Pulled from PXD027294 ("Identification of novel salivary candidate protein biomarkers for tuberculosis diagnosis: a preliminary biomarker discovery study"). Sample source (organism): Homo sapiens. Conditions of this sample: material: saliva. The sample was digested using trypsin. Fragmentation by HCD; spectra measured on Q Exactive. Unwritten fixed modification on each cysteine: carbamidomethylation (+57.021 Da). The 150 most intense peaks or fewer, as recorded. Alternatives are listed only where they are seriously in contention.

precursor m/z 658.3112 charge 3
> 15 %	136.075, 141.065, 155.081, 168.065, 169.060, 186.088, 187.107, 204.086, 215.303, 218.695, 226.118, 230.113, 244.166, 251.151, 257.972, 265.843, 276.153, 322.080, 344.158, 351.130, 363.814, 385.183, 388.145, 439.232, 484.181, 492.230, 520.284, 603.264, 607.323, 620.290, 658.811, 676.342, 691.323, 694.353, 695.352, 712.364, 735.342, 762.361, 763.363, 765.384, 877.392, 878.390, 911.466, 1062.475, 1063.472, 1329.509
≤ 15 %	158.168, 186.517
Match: LHTSVSSAQGQDAAQSEEK (confident, 99%)
Calculated monoisotopic mass: 1971.9134 Da
Error: -0.8 ppm
Explained intensity: 64%
Bond coverage: 10 of 18
From protein: Cornulin (CRNN, Q9UBG3)
Organism: Homo sapiens
Specificity: one end was not made by the enzyme
Peak assignments:
276.153 → y2
492.230 → y4
620.290 → y5
691.323 → y6
762.361 → y7
877.392 → y8
1062.475 → y10
251.151 → b2
439.232 → b4
712.364 → b7
911.466 → b9
603.264 → y5-NH3
520.284 → b5-H2O
607.323 → b6-H2O
694.353 → b7-H2O
765.384 → b8-H2O
186.088 → internal-QG
187.107 → internal-SV
344.158 → internal-SAQG
385.183 → internal-AQGQ
695.352 → b7-H2O isotope
763.363 → y7 isotope
878.390 → y8 isotope
1063.472 → y10 isotope